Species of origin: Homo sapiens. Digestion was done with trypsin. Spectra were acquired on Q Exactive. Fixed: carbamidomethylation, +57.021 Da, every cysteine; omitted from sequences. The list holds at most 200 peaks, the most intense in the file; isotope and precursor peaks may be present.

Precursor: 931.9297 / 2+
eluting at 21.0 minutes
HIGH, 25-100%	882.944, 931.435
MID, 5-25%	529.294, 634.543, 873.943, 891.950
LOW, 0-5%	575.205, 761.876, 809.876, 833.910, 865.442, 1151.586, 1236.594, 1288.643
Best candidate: RGS[+79.9663]GHPAYAEVEPVGEK
P(correct): 60%
Competing matches: anything else (prob. 40%)
Neutral mass: 1861.845 Da
Ions assigned:
529.294  y5
575.205  b5
809.876  b16-H3PO4++
882.944  parent-H3PO4++
1236.594  b12-H3PO4
1288.643  y12